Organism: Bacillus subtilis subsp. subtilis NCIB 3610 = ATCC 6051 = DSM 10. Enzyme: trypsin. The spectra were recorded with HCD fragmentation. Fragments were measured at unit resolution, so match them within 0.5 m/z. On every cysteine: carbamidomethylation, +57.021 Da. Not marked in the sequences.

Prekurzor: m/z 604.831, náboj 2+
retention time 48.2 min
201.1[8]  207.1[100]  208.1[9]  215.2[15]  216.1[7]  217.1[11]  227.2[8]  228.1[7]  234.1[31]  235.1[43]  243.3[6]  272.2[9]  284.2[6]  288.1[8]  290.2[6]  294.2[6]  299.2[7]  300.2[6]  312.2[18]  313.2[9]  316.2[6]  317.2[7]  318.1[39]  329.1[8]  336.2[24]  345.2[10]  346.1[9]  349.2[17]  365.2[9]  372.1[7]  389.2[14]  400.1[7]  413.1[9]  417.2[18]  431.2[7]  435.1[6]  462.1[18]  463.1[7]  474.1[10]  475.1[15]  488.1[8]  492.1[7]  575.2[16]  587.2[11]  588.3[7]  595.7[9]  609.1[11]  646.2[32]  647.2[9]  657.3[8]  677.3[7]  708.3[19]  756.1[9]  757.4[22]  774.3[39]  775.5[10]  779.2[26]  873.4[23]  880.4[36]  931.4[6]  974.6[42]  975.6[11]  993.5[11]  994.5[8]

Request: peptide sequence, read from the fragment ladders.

The precursor is at m/z 604.831, its charge is 2+, and its neutral mass is 1207.647 Da.

y ions: C-terminus first, starting mass water plus a proton (19.018):
y2 234.1: +215.1 = tentatively K/Q + S, or N + T, order unknown
y3 349.2: +115.1 = D
y4 462.1: +112.9 = L/I
y5 575.2: +113.1 = L/I
y6 646.2: +71.0 = A
y7 774.3: +128.1 = K/Q
y8 873.4: +99.1 = V
y9 974.6: +101.2 = T
How far from the last y ion to MH+? 234.1 = tentatively A + Y, or F + S, or H + P, or M(+15.99) + S, order unknown

b ladder as read from the N-terminus, with a proton (1.007) as the base:
b2 235.1: +234.1 = tentatively A + Y, or F + S, or H + P, or M(+15.99) + S, order unknown
b3 336.2: +101.1 = T
b4 435.1: +98.9 = V

That gives <234.1>TV(K/Q)ALLD<215.1>; these steps do not settle the rest. Mass does not tell L from I, so L stands for either.

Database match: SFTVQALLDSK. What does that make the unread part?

SF weighs 234.100, for the gap of 234.1.
SK weighs 215.127, for the gap of 215.1.
Whole peptide: calculated 1207.645 Da, measured 1207.647.

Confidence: secure
Explained peaks:
207.1  a2
217.1  b2-H2O or y2-NH3
234.1  y2
235.1  b2
288.1  y5++
318.1  b3-H2O
336.2  b3
349.2  y3
417.2  b4-H2O
435.1  b4
462.1  y4
463.1  y4 13C
575.2  y5
595.7  parent-H2O++
646.2  y6
647.2  y6 13C
757.4  y7-NH3
774.3  y7
775.5  y7 13C
873.4  y8
974.6  y9
975.6  y9 13C